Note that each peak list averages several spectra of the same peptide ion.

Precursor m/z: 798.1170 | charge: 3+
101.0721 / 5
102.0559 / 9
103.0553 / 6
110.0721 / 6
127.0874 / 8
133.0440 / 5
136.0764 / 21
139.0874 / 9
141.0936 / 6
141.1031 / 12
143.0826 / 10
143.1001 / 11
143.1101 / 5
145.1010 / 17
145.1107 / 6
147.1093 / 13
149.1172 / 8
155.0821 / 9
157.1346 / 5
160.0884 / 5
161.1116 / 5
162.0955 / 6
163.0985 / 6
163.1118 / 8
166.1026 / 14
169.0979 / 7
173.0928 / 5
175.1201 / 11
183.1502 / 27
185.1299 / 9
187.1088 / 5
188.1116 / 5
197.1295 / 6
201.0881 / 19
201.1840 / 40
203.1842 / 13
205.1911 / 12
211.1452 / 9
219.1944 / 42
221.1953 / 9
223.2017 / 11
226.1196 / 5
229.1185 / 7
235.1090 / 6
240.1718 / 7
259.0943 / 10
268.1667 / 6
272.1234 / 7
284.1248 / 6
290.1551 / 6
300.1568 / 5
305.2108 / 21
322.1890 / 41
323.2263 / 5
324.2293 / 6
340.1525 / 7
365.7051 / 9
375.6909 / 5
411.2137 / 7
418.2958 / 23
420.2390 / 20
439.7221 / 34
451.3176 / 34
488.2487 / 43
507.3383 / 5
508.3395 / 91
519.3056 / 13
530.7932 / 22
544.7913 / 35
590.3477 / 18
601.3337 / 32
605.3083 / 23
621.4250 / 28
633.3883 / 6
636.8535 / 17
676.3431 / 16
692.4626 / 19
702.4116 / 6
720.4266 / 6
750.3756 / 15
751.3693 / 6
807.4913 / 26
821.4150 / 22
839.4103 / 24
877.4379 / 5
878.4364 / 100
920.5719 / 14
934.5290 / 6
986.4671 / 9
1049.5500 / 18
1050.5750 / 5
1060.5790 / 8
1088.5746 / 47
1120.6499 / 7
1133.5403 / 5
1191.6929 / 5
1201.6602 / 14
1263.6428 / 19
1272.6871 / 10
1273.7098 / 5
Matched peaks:
| m/z | ion |
|---|---|
| 451.3176 | y_1 +K[iTRAQ8plex] |
| 508.3395 | y_2 +G |
| 621.4250 | y_3 +L |
| 692.4626 | y_4 +A |
| 807.4913 | y_5 +D |
| 920.5719 | y_6 +L |
| 1120.6499 | y_8 +AE |
| 1191.6929 | y_9 +A |
| 420.2390 | b_1 +[iTRAQ8plex]-D |
| 519.3056 | b_2 +V |
| 590.3477 | b_3 +A |
| 750.3756 | b_4 +C[Carbamidomethyl] |
| 821.4150 | b_5 +A |
| 878.4364 | b_6 +G |
| 1088.5746 | b_8 +PL |
| 1201.6602 | b_9 +L |
| 1272.6871 | b_10 +A |
| 1060.5790 | a_8 |
| 226.1196 | internal-AGP |
| 268.1667 | internal-GPL |
| 272.1234 | internal-AAE |
| 300.1568 | internal-LDA |
| 324.2293 | internal-PLL |
| 102.0559 | imm E |
| 133.0440 | imm C(cam) |
| 305.2108 | cleaved tag |
| 751.3693 | b_4 isotope |
| 1273.7098 | b_10 isotope |
Putative IDs:
#1 [iTRAQ8plex]-DVAC[Carbamidomethyl]AGPLLAAELDALGK[iTRAQ8plex]: 99%
Molecular formula: C91[13C]14H178N26[15N]2O32S | Calculated mass: 2391.3293 Da | Matched intensity: 38% | Species: Escherichia coli

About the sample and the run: The sample analysed here came from Escherichia coli. Peptide fragmentation: HCD.